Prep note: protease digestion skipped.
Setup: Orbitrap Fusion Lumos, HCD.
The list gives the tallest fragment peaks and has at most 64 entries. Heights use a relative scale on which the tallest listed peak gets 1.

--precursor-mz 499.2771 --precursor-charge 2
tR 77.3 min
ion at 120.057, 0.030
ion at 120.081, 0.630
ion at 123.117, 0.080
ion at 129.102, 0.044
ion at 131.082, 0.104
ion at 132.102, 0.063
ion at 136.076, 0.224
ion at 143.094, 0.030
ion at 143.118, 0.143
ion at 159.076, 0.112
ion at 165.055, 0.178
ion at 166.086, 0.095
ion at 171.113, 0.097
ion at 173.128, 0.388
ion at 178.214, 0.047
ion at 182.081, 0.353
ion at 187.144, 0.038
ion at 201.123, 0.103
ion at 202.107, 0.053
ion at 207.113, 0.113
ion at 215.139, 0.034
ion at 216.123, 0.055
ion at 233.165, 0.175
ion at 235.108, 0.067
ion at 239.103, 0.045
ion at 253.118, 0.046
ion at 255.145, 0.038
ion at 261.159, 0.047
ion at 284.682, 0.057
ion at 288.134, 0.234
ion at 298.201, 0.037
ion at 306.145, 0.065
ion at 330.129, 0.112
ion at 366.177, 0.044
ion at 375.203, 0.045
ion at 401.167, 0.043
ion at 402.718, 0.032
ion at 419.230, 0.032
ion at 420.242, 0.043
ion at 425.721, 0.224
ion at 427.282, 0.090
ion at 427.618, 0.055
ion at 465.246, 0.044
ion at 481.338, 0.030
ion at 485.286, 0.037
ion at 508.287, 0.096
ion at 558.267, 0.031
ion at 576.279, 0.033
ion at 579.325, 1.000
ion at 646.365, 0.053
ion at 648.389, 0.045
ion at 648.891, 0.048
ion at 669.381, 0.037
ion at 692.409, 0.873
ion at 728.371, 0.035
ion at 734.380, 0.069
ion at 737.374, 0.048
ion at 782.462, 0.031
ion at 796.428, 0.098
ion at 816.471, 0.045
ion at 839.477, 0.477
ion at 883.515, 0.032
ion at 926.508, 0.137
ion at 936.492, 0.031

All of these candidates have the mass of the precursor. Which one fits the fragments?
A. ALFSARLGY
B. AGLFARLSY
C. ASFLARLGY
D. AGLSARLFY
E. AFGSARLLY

Option C. The matched b and y ions number 8 for A, 3 for B, 13 for C, 4 for D and 3 for E.

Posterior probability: 0.99
Peaks accounted for: y5 at 579.325; y6 at 692.409; imm. F at 120.081; y7 at 839.477; y1 at 182.081; b3-H2O at 288.134; imm. Y at 136.076; internal FL-CO at 233.165; internal LG-CO at 143.118; y8 at 926.508; internal SF-CO at 207.113; b2 at 159.076; a2 at 131.082; internal LG at 171.113; y4 at 508.287; internal SF at 235.108; b3 at 306.145; b6 at 646.365; internal FL at 261.159; y2 at 239.103; b8 at 816.471; y7(2+) at 420.242; b4 at 419.230